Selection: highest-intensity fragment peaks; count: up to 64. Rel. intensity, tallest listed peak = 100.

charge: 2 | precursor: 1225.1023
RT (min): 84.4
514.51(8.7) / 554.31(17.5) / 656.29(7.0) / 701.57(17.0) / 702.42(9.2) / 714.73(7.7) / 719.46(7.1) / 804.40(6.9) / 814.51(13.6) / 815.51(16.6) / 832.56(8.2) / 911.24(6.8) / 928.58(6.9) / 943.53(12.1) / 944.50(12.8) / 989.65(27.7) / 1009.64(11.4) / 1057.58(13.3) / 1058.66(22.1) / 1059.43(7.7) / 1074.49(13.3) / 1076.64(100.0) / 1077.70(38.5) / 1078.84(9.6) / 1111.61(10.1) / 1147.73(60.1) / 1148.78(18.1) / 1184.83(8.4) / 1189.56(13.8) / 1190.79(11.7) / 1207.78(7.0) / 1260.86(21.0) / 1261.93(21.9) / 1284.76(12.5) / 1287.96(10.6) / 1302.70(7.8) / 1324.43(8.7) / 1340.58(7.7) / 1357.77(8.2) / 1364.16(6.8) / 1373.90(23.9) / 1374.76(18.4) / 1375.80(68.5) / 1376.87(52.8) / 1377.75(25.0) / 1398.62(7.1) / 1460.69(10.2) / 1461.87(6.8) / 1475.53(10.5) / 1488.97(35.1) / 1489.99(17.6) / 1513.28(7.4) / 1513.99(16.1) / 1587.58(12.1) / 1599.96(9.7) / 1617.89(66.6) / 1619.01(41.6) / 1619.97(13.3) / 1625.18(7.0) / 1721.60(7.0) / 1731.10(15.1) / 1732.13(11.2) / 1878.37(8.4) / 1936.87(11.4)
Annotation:
514.51,y4
554.31,b5-H2O
701.57,b6-H2O
714.73,y6
719.46,b6
804.40,a7
814.51,b7-H2O
815.51,b7-NH3
832.56,b7
943.53,b8-H2O
944.50,b8-NH3
989.65,y8
1057.58,b9-NH3
1058.66,y9-H2O
1074.49,b9
1076.64,y9
1077.70,y9 isotope
1147.73,y10
1148.78,y10 isotope
1189.56,b10
1260.86,y11
1284.76,b11-H2O
1302.70,b11
1357.77,y12-H2O
1373.90,b12
1374.76,b12 isotope
1375.80,y12
1376.87,y12 isotope
1460.69,b13
1461.87,b13 isotope
1488.97,y13
1489.99,y13 isotope
1599.96,y14-H2O
1617.89,y14
1619.01,y14 isotope
1731.10,y15
1732.13,y15 isotope
Rank 1: EQANEFIEIDLASC(+57.02)DAELLLR (prob. 0.99)
Modified residues: carbamidomethylation on C14 | Matched intensity: 76% | Bonds covered: 10 of 20 | Protein: Uncharacterized protein (Tb06.26G9.1150, Q586Y7) | Species: Trypanosoma brucei | Measured neutral mass: 2448.190 Da | Order taken from the database: E1-F6, C14-D15, A16-E17, L18-R21

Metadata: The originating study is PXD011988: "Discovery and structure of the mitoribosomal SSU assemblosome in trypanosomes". This sample is of Trypanosoma brucei brucei TREU927 origin. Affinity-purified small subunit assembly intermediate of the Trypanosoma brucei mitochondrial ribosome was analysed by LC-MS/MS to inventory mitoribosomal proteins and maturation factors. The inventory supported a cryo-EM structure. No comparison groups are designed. The sample: strain: TREU927; material: affinity-purified mitoribosomal small subunit assembly intermediate. Proteolysis was carried out with trypsin. Acquisition instrument: LTQ Orbitrap Elite. Low-resolution MS/MS; allow 0.5 m/z on fragment masses.